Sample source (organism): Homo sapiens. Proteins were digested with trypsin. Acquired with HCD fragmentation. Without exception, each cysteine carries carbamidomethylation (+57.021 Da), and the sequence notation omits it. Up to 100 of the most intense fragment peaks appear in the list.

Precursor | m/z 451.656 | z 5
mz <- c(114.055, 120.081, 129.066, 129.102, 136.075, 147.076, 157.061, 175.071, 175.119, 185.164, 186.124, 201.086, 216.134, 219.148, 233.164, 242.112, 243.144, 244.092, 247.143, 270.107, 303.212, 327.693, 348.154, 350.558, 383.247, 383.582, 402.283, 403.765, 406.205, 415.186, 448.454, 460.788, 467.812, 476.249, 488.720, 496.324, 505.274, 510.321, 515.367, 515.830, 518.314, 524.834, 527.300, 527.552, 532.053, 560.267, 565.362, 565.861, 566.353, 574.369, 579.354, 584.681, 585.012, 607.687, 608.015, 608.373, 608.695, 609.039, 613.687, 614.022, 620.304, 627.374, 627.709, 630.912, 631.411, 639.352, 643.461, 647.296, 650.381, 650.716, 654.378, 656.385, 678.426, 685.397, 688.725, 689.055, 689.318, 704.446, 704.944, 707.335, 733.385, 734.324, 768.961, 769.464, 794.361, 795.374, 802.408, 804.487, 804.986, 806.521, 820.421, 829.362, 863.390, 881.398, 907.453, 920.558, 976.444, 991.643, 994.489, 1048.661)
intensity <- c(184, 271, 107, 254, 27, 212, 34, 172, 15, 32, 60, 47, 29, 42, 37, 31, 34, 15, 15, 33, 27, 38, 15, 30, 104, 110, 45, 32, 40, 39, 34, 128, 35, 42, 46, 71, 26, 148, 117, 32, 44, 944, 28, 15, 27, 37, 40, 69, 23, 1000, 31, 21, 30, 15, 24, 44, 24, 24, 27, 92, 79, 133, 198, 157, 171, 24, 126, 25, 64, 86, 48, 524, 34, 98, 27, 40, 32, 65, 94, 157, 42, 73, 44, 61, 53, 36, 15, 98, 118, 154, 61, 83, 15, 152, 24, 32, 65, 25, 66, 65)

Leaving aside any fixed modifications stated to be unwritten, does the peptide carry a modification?
Yes, the peptide bears acetylation on the N-terminus.

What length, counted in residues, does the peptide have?
21 residues in total.

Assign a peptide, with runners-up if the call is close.
  [Acetyl]-ASSSGSKAEFIVGGKYKLVRK: firm

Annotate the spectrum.
574.369 y10 2+
524.834 y9 2+
656.385 y18 3+
120.081 imm(F)
129.102 y1-H2O
147.076 SS-CO internal
627.709 y17 3+ iso1
114.055 b1
175.071 SS internal
631.411 y11 2+ iso1
630.912 y11 2+
806.521 y6
627.374 y17 3+
643.461 y5
804.986 y14 2+ iso1
515.367 y4
383.582 y10 3+ iso1
383.247 y10 3+
685.397 y19 3+
804.487 y14 2+
704.944 y12 2+ iso1
829.362 b9-H2O
496.324 y8 2+
565.861 y10-NH3 2+
976.444 b10-H2O
704.446 y12 2+
1048.661 y9
769.464 y13 2+ iso1
186.124 GK internal
201.086 b2
488.720 b10-H2O 2+
402.283 y3
768.961 y13 2+
608.373 y16 3+
476.249 KAEF internal
406.205 GGKY internal
415.186 b9-H2O 2+
467.812 y7 2+
243.144 GGK internal
157.061 SS-H2O internal
270.107 b3-H2O
403.765 y6 2+
579.354 y15 3+
216.134 SK internal
136.075 imm(Y)
303.212 y2
991.643 y8
647.296 b7
348.154 AEF internal

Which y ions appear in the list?
y2, y3, y4, y5, y6, y7, y8, y9, y10, y11, y12, y13, y14, y15, y16, y17, y18 and y19.

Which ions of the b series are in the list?
b1, b2 and b7.

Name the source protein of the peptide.
Casein kinase I isoform alpha (CSNK1A1, P48729), residues 2 to 22.